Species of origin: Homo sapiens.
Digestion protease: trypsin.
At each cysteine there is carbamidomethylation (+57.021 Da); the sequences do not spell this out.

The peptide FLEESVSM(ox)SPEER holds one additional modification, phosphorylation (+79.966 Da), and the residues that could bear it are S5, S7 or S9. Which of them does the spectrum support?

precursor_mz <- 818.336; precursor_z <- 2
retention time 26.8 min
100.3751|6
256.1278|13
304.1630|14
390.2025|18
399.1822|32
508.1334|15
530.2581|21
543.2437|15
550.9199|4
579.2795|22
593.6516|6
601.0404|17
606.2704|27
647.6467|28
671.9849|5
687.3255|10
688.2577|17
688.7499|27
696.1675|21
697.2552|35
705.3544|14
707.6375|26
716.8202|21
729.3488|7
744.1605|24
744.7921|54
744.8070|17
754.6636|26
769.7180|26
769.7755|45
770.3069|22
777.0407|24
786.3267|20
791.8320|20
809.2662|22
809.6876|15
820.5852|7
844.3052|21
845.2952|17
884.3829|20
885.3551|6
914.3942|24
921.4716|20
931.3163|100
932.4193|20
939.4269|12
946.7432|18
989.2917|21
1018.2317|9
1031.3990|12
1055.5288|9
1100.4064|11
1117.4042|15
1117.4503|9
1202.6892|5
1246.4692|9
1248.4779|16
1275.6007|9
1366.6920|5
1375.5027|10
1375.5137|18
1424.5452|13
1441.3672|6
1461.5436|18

The ion evidence from y5 at 697.2552, y6 at 844.3052 and b8 at 939.4269 matches a modified S9 and not a modification on S7. Fits S9, not S5: b5 at 606.2704, y5 at 697.2552 and y7 at 931.3163. S9 carries the modification: FLEESVSM(ox)S(ph)PEER.

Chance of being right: 0.98
Ion assignments:
304.16  y2
390.20  b3
530.26  y4
606.27  b5
687.33  b6-H2O
688.26  y11²⁺
697.26  y5
705.35  b6
744.81  y12²⁺
844.31  y6
931.32  y7
932.42  y8-H3PO4
939.43  b8
1100.41  y9-NH3
1117.40  y9
1246.47  y10
1375.51  y11
1461.54  b12